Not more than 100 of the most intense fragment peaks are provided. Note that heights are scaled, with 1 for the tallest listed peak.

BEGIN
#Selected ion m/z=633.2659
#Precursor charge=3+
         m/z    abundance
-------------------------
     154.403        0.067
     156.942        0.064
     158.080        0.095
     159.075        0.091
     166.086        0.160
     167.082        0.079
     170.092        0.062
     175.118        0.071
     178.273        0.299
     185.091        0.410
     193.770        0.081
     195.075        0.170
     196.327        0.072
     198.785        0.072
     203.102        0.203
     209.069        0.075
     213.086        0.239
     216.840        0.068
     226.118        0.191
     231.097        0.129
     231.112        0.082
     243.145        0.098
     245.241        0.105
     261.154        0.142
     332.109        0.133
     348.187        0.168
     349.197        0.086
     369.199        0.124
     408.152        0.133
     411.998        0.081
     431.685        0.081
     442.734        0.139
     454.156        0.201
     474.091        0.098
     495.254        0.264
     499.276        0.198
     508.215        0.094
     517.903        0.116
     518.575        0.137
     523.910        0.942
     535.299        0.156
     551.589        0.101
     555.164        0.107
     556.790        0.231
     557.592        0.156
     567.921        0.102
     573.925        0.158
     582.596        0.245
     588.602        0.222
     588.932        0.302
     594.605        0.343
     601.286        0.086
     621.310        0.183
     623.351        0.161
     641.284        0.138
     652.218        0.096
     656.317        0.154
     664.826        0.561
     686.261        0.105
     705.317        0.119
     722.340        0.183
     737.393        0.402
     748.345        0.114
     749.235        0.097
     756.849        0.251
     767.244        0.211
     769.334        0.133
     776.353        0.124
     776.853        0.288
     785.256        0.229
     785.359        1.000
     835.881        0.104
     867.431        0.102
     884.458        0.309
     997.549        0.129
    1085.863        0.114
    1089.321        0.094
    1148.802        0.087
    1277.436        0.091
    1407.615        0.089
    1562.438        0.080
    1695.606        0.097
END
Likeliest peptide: ETGS[+79.9663]DSEDLFNKFSNK (almost certain)
Elemental formula: C77H117N20O34P
Theoretical neutral mass: 1896.7779 Da
Error: -1.1 ppm
Share of listed intensity explained: 41%
Order not fixed by the main ion series: E1-T2, G3-S4, N15-K16
Marked peaks:
- 785.36: y14-H3PO4^2
- 664.83: y11^2
- 737.39: y6
- 884.46: y7
- 495.25: y4
- 756.85: y13-H3PO4^2
- 213.09: b2-H2O
- 556.79: y9^2
- 203.10: a2
- 499.28: y8^2
- 722.34: y12^2
- 621.31: y10^2
- 348.19: y3
- 623.35: y5
- 166.09: y3-NH3^2
- 656.32: y11-NH3^2
- 261.15: y2
- 442.73: y7^2
- 332.11: int(DSE)
- 997.55: y8
- 231.10: b2
- 369.20: y6^2
- 835.88: y15-H3PO4^2
- 867.43: y7-NH3
- 243.15: y2-H2O
- 349.20: y3 M+1

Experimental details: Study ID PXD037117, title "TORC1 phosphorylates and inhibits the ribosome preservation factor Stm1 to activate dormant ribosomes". Organisms in this study: Saccharomyces cerevisiae and Homo sapiens. Sample details: extract: phosphopeptides (Fe(III)-IMAC enrichment). The mass spectrometer used for acquisition was Orbitrap Fusion Lumos.